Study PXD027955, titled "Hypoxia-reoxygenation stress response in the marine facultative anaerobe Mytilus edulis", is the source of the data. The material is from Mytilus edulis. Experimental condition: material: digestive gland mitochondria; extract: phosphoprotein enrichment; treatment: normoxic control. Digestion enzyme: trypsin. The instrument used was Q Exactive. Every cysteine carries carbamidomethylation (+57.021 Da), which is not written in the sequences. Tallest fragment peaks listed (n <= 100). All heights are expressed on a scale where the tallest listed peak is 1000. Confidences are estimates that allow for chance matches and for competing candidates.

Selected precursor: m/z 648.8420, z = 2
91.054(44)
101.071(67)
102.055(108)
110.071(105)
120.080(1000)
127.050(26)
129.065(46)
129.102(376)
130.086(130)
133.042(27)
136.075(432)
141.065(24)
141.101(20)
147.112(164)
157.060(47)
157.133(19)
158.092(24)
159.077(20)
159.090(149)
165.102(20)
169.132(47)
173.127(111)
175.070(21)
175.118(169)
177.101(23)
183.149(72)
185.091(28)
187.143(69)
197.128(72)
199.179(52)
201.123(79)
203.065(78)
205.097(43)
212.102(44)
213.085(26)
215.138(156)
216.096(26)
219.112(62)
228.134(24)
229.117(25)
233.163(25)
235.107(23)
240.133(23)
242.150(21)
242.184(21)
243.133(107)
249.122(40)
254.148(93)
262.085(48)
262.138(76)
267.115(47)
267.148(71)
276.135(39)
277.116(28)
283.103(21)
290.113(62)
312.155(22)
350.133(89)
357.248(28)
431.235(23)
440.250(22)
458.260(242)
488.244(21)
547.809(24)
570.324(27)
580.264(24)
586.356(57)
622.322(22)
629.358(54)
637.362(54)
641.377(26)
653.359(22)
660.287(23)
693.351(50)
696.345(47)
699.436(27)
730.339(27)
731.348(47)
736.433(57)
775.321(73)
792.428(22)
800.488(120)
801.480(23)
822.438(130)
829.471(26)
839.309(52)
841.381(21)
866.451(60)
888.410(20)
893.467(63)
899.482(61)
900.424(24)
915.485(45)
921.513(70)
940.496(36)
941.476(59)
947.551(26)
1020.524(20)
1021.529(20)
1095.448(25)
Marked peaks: 147.11: y1, 262.14: y2, 458.26: y4, 586.36: y5, 699.44: y6, 800.49: y7, 947.55: y8, 547.81: y9++, 203.07: b2, 350.13: b3, 129.10: y1-H2O, 130.09: y1-NH3, 440.25: y4-H2O, 175.07: a2, 312.16: internal-PVD, 120.08: immonium F
Peptide candidates: {"SDFFTLKPVDK": 0.99}
Chemical formula: C61H93N13O18
Calculated mass: 1295.6762 Da
Precursor mass error: -5.2 ppm
Matched intensity: 36%
Bonds covered: 8 of 10
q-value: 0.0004
Protein match: SHSP domain-containing protein (MEDL_23235, A0A8S3RLT0)
Position in protein: 66-76
Protein's organism: Mytilus edulis